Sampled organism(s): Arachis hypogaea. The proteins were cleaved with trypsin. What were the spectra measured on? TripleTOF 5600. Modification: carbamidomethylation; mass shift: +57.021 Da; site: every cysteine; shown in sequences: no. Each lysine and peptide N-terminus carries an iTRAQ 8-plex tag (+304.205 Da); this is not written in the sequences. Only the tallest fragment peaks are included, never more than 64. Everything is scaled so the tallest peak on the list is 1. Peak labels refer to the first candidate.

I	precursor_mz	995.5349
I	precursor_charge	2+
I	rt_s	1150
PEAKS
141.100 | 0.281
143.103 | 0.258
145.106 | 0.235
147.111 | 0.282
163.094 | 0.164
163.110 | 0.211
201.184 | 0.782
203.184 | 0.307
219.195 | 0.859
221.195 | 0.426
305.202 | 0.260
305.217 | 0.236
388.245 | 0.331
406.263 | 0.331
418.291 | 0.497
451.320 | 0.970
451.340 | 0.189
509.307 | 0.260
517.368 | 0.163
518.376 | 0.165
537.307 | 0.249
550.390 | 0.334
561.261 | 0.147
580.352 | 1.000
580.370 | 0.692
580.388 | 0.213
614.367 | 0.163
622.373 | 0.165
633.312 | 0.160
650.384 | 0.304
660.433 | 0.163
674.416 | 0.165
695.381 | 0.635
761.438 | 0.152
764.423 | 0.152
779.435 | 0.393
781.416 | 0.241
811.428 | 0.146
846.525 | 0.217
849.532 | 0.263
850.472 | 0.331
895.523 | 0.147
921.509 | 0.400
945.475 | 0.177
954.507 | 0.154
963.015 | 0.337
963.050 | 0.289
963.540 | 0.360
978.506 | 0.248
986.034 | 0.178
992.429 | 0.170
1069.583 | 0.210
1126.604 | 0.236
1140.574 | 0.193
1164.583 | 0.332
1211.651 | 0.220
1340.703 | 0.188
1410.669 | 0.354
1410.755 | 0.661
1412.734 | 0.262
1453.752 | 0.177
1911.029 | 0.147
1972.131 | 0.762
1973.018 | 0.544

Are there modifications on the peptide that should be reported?
Yes. To be listed: deamidation on N11.

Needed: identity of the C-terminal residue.
The residue is lysine (K).

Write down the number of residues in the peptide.
Length: 13 residues.

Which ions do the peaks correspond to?
y1 = 451.320 | y2 = 580.352 | y3 = 695.381 | y5 = 895.523 | y7 = 1069.583 | y9 = 1211.651 | y10 = 1340.703 | y11 = 1453.752 | b1 = 406.263 | b2 = 537.307 | b3 = 650.384 | b4 = 779.435 | b5 = 850.472 | b6 = 921.509 | b4-H2O = 761.438 | b9-H2O = 1164.583 | a2 = 509.307 | intact tag = 305.217

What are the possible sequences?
{"TMIEAASSSLN(deam)EK": "99%"}